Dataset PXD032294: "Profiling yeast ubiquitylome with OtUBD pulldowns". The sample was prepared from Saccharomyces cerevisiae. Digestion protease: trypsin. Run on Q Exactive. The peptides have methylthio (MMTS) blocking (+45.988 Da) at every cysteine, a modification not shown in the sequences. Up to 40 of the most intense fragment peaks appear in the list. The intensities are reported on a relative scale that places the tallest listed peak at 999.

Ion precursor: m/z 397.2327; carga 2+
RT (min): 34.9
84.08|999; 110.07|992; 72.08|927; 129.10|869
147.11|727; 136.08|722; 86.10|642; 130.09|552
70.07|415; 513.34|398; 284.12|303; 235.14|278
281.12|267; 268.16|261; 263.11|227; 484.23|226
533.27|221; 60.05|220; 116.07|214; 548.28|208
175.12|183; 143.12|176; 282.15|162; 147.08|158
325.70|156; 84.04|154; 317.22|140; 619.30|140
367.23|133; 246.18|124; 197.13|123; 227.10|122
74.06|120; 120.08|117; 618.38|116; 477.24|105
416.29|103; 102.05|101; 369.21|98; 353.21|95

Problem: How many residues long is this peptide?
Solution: 7 residues.

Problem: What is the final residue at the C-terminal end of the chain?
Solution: Lysine [K].

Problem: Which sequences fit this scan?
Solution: [+42.0106]-THPVAVK
How sure: 99%

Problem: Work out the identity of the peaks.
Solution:
147.11 → y1
246.18 → y2
317.22 → y3
513.34 → y5
325.70 → y6^2
281.12 → b2
477.24 → b4
548.28 → b5
129.10 → y1-H2O
130.09 → y1-NH3
263.11 → b2-H2O
116.07 → a1
197.13 → int(PV)
268.16 → int(PVA)
367.23 → int(PVAV)
70.07 → immonium P
72.08 → immonium V
74.06 → immonium T
84.08 → immonium K-NH3
110.07 → immonium H

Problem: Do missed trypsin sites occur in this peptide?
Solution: No missed sites.